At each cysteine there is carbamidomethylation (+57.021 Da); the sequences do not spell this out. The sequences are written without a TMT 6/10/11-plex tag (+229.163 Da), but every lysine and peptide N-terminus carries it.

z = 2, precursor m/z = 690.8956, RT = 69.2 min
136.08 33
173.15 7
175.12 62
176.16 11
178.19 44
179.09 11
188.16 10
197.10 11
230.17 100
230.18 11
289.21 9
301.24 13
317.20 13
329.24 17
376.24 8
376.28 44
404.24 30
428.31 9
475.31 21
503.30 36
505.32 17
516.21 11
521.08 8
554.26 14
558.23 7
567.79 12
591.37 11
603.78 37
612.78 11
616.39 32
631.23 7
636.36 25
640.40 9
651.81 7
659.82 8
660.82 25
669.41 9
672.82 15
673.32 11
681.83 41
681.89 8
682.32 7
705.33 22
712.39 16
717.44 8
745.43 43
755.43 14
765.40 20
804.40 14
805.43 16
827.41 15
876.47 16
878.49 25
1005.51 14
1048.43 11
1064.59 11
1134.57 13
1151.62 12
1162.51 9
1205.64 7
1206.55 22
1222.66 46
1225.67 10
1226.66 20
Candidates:
1. SSVLEMEK (very strong)
Mods: only the fixed ones
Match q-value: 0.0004
From protein: Protein phosphatase 1 regulatory subunit 12B (PPP1R12B, O60237)
Protein's organism: Homo sapiens
Measured neutral mass: 1379.777 Da
Residues whose order the peaks leave open: none
Interpreted peaks: 230.17 cleaved tag, 289.21 a1, 317.20 b1, 376.24 a2, 376.28 y1, 404.24 b2, 475.31 a3, 503.30 b3, 505.32 y2, 616.39 b4, 636.36 y3, 681.89 p-H2O++, 717.44 a5, 745.43 b5, 765.40 y4, 876.47 b6, 878.49 y5, 1005.51 b7, 1064.59 y7

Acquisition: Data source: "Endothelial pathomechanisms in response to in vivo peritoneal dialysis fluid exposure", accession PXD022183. The material is from Homo sapiens. The study examines how exposure to conventional glucose-based peritoneal dialysis fluid changes the proteome of peritoneal vascular endothelium. Omental arterioles were micro-dissected from biopsies of children on peritoneal dialysis and of age-matched controls with normal renal function, then compared by TMT multiplexed proteomics; a parallel in vitro endothelial cell model tested dialysis fluid with and without alanyl-glutamine. Proteins were digested with trypsin. Mass spectrometer: Q Exactive. Fragmentation method: HCD.